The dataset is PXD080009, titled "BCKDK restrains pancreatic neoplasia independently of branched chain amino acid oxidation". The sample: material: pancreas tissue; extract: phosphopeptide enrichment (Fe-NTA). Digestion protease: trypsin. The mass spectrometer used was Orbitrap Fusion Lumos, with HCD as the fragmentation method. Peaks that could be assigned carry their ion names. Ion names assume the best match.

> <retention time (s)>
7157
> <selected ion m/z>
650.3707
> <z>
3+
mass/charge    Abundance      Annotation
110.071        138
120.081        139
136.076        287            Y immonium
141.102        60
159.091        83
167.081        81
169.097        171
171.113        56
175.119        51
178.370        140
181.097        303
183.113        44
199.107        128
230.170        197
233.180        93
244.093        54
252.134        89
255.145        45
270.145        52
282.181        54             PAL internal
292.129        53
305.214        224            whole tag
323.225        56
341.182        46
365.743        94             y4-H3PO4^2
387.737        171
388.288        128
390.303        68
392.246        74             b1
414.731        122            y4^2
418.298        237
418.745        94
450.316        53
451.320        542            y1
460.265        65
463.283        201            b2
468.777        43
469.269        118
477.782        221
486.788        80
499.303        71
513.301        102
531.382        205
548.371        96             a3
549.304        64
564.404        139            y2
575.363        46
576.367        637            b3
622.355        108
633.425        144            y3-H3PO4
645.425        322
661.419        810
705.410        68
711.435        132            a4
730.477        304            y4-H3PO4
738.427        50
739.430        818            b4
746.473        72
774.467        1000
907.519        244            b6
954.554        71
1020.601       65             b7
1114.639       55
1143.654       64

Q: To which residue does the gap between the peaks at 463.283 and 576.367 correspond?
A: Difference 113.084, in line with leucine or isoleucine (L/I) (residue mass 113.084).

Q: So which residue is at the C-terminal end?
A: K = lysine.

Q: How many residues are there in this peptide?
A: 12 amino acid residues.

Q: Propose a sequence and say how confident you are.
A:
#1 (tmtpro)-SALYPALTPS(ph)IK(tmtpro) [near certain]

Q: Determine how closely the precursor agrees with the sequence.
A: We calculate m/z 650.3717, so the error is -1.5 ppm.

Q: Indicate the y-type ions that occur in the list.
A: y1, y2 and y4.

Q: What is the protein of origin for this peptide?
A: Gag-Pol polyprotein (gag-pro-pol, G4V4Z1), residues 126 to 137; the same sequence is also encoded elsewhere (other genes: 15).

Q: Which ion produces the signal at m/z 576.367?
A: m/z 576.367 = b3; the first 3 residues (SAL), charge 1+.